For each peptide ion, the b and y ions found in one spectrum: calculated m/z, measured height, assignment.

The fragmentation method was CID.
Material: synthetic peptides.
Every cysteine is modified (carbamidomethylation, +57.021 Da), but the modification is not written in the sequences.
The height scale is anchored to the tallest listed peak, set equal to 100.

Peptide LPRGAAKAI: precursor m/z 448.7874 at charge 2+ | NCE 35
132.102 <1.0> (y1)
203.139 <10.0> (y2)
331.234 <2.0> (y3)
343.719 <1.0> (y7 2+)
347.722 <24.0> (b7 2+)
383.240 <100.0> (b8 2+)
392.245 <23.0> (y8 2+)
495.304 <2.0> (b5)
566.341 <14.0> (b6)
694.436 <29.0> (b7)
765.473 <2.0> (b8)
783.484 <1.0> (y8)

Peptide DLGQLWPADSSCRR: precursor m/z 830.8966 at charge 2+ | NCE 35
414.198 <2.0> (b4)
474.719 <2.0> (y8 2+)
491.251 <3.0> (y3)
527.282 <5.0> (b5)
567.759 <4.0> (y9 2+)
624.301 <4.0> (y10 2+)
665.315 <27.0> (y5)
688.330 <1.0> (y11 2+)
713.362 <11.0> (b6)
716.841 <6.0> (y12 2+)
773.383 <100.0> (y13 2+)
780.342 <2.0> (y6)
810.414 <2.0> (b7)
881.452 <2.0> (b8)
948.432 <4.0> (y8)
996.479 <3.0> (b9)
1486.674 <2.0> (b13)

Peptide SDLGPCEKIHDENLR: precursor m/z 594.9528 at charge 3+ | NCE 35
203.066 <1.5> (b2)
288.203 <1.5> (y2)
316.150 <3.0> (b3)
373.172 <3.0> (b4)
392.191 <10.6> (y6 2+)
402.246 <3.0> (y3)
448.733 <3.0> (y7 2+)
512.780 <6.1> (y8 2+)
531.289 <10.6> (y4)
569.271 <6.1> (b10 2+)
577.302 <9.1> (y9 2+)
626.785 <4.5> (b11 2+)
646.315 <10.6> (y5)
657.317 <4.5> (y10 2+)
705.843 <63.6> (y11 2+)
734.354 <100.0> (y12 2+)
759.298 <1.5> (b7)
783.374 <6.1> (y6)
790.896 <27.3> (y13 2+)
896.458 <1.5> (y7)
1000.477 <3.0> (b9)

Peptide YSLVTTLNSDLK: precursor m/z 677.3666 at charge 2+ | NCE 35
251.103 <3.0> (b2)
260.197 <3.0> (y2)
364.187 <8.0> (b3)
375.224 <2.0> (y3)
446.243 <1.0> (y8 2+)
462.256 <5.0> (y4)
463.255 <17.0> (b4)
552.319 <7.0> (y10 2+)
564.303 <6.0> (b5)
576.299 <20.0> (y5)
595.835 <2.0> (y11 2+)
665.350 <4.0> (b6)
689.383 <15.0> (y6)
778.435 <5.0> (b7)
790.430 <29.0> (y7)
891.478 <100.0> (y8)
892.477 <39.0> (b8)
979.509 <2.0> (b9)
990.547 <31.0> (y9)
1094.536 <4.0> (b10)
1103.631 <13.0> (y10)
1190.663 <3.0> (y11)
1207.620 <3.0> (b11)

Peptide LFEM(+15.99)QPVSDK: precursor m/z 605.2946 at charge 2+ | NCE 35
261.160 <23.0> (b2)
262.140 <10.0> (y2)
349.172 <47.0> (y3)
390.202 <7.0> (b3)
448.240 <3.0> (y4)
475.218 <23.0> (y8 2+)
537.238 <12.0> (b4)
545.293 <72.0> (y5)
548.753 <47.0> (y9 2+)
665.296 <23.0> (b5)
673.352 <18.0> (y6)
762.349 <1.0> (b6)
820.387 <36.0> (y7)
861.417 <29.0> (b7)
948.450 <6.0> (b8)
949.430 <100.0> (y8)
1063.476 <7.0> (b9)
1096.498 <5.0> (y9)

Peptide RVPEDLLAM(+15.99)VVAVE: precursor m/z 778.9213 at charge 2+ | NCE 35
247.129 <2.0> (y2)
256.177 <2.0> (b2)
318.166 <3.0> (y3)
417.234 <2.0> (y4)
482.272 <2.0> (b4)
516.303 <1.0> (y5)
521.273 <2.0> (b9 2+)
570.808 <13.0> (b10 2+)
597.299 <2.0> (b5)
620.342 <18.0> (b11 2+)
655.860 <100.0> (b12 2+)
663.338 <3.0> (y6)
705.395 <87.0> (b13 2+)
710.383 <2.0> (b6)
734.375 <8.0> (y7)
823.467 <5.0> (b7)
847.459 <1.0> (y8)
894.504 <5.0> (b8)
1041.540 <4.0> (b9)
1140.608 <6.0> (b10)
1239.677 <14.0> (b11)
1301.666 <3.0> (y12)
1310.714 <11.0> (b12)
1409.782 <6.0> (b13)

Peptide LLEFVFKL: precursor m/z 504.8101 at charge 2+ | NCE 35
227.175 <54.0> (b2)
260.197 <14.0> (y2)
327.205 <2.0> (y5 2+)
356.218 <18.0> (b3)
391.726 <6.0> (y6 2+)
407.265 <18.0> (y3)
439.263 <69.0> (b7 2+)
448.268 <11.0> (y7 2+)
602.355 <22.0> (b5)
653.402 <32.0> (y5)
749.423 <27.0> (b6)
782.445 <100.0> (y6)
877.518 <33.0> (b7)
895.529 <6.0> (y7)

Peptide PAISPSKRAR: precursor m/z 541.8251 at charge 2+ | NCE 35
169.097 <42.1> (b2)
175.119 <26.3> (y1)
246.156 <15.8> (y2)
282.181 <31.6> (b3)
341.200 <10.5> (b7 2+)
357.722 <36.8> (y6 2+)
369.213 <31.6> (b4)
401.238 <79.0> (y7 2+)
402.257 <10.5> (y3)
419.251 <15.8> (b8 2+)
454.769 <10.5> (b9 2+)
457.780 <94.7> (y8 2+)
466.266 <5.3> (b5)
493.299 <57.9> (y9 2+)
530.352 <26.3> (y4)
617.384 <10.5> (y5)
681.393 <5.3> (b7)
714.437 <100.0> (y6)
801.469 <47.4> (y7)
837.494 <15.8> (b8)
908.531 <36.8> (b9)
914.553 <10.5> (y8)